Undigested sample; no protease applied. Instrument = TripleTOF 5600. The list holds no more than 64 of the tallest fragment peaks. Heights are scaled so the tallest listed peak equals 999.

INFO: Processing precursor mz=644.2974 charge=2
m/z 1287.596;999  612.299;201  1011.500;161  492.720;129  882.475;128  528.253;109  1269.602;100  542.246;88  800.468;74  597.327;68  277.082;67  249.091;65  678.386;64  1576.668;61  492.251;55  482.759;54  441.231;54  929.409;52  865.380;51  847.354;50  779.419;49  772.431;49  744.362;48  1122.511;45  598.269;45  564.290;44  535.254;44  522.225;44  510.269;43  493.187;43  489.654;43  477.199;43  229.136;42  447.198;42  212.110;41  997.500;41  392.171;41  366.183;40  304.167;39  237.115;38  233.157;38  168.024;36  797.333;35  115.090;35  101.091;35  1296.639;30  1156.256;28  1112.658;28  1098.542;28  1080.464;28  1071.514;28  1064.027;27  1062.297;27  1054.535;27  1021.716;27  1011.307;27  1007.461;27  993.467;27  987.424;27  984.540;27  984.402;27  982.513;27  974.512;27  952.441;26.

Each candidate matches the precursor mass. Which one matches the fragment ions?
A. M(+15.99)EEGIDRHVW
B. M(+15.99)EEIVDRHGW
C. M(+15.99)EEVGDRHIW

A, M(+15.99)EEGIDRHVW. The b and y ion matches total 10 for A, 4 for B and 4 for C.

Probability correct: 0.99
Peak annotations: 304.167 [y2] | 441.231 [y3] | 597.327 [y4] | 882.475 [y7] | 1011.500 [y8] | 277.082 [b2] | 847.354 [b7] | 984.402 [b8] | 492.720 [b8++] | 542.246 [b9++] | 1122.511 [y9-H2O] | 249.091 [a2] | 612.299 [precursor-CH4SO++]